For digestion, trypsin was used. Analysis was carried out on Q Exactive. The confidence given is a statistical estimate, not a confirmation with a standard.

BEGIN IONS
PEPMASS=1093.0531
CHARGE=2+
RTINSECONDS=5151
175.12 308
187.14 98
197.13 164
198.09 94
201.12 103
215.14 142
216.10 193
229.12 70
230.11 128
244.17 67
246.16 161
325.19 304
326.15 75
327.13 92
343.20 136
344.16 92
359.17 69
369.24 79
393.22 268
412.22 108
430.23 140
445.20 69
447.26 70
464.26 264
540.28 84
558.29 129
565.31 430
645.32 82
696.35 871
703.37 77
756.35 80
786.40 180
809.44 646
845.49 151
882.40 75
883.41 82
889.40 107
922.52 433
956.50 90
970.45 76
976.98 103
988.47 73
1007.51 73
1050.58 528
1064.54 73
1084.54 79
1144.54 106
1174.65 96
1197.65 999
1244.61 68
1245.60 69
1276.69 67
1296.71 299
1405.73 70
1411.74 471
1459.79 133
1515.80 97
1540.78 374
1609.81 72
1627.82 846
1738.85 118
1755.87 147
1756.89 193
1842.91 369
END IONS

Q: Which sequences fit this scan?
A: LTQSQSEDVFQLIMTAFAR
Probability correct: 0.99

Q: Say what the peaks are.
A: 175.12 [y1]; 187.14 [a2]; 197.13 [b2-18]; 198.09 [int(QS-18)]; 215.14 [b2]; 216.10 [int(QS)]; 230.11 [int(TQ)]; 246.16 [y2]; 325.19 [b3-18]; 326.15 [int(QSQ-18)]; 343.20 [b3]; 344.16 [int(QSQ)]; 393.22 [y3]; 412.22 [b4-18]; 430.23 [b4]; 445.20 [int(TQSQ)]; 464.26 [y4]; 540.28 [b5-18]; 558.29 [b5]; 565.31 [y5]; 645.32 [b6]; 696.35 [y6]; 756.35 [b7-18]; 809.44 [y7]; 889.40 [b8]; 922.52 [y8]; 970.45 [b9-18]; 976.98 [y17-18^2+]; 1050.58 [y9]; 1084.54 [precursor-17^2+]; 1197.65 [y10]; 1296.71 [y11]; 1411.74 [y12]; 1540.78 [y13]; 1609.81 [y14-18]; 1627.82 [y14]; 1738.85 [y15-17]; 1755.87 [y15]; 1756.89 [y15 M+1]; 1842.91 [y16]

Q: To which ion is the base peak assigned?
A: The peak at m/z 1197.65 is the ion y10, which here means the last 10 residues (FQLIMTAFAR), charge 1+.

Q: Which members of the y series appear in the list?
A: y1, y2, y3, y4, y5, y6, y7, y8, y9, y10, y11, y12, y13, y14, y15 and y16.

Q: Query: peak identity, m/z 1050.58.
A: Peak m/z 1050.58 -> y9: the last 9 residues (QLIMTAFAR), charge 1+.

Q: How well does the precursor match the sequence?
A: The expected m/z is 1093.0515, making the error +1.4 ppm.